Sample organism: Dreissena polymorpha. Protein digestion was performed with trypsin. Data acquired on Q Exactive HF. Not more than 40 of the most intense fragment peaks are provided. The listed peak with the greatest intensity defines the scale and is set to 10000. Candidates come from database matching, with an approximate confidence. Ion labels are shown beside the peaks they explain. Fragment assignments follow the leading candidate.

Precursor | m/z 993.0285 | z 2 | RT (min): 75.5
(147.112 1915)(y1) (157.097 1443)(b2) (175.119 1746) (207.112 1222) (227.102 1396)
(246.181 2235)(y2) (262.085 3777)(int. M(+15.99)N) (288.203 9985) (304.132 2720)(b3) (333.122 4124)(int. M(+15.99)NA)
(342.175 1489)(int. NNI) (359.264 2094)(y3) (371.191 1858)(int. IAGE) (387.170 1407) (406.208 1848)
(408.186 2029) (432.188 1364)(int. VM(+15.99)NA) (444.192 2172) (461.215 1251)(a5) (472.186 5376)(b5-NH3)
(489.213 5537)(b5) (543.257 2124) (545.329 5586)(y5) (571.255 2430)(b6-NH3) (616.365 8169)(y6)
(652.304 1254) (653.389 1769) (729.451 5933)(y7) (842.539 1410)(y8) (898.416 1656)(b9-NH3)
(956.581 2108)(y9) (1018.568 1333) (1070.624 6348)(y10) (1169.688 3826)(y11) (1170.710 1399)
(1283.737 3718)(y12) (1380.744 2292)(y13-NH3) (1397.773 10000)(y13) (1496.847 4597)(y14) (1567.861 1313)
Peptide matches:
- GVM(+15.99)NAVNNVNNIIAGELVK, 99%
Modifications: oxidation on M3; Matched intensity: 75%; Backbone bonds with an ion: 15 of 18; Protein: Enolase (DPMN_159151, A0A9D4IQG2); Residues: 61-79